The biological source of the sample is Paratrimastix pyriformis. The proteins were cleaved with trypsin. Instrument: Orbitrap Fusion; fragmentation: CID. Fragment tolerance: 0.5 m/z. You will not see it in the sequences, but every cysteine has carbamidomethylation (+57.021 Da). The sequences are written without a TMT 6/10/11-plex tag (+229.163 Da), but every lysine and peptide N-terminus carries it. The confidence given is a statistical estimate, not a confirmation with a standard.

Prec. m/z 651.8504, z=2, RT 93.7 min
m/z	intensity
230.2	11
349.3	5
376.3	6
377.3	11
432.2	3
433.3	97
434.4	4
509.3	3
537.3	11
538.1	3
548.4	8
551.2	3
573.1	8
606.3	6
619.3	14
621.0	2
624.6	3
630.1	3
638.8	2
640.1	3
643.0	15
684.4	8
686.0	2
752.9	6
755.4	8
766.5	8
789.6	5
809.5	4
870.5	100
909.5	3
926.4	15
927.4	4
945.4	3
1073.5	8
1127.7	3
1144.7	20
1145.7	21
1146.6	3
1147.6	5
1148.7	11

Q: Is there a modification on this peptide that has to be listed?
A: Negative.

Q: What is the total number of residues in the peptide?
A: Its length is 7 residues.

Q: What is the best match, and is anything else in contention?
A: FCFADGK
Confidence in the match: confident, 99%
Next best: none in contention

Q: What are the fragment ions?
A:
870.5	b5
433.3	y2
643.0	precursor-H2O²⁺
926.4	y6
619.3	y4
537.3	b2
377.3	b1
766.5	y5
684.4	b3
755.4	b4
548.4	y3
376.3	y1
349.3	a1
927.4	b6
434.4	y2+i
509.3	a2

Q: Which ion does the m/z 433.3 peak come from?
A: The peak at m/z 433.3 is the ion y2, which here means the last 2 residues (GK), charge 1+.

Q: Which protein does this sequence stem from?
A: Uncharacterized protein (PAPYR_10427, A0ABQ8U616), residues 145 to 151.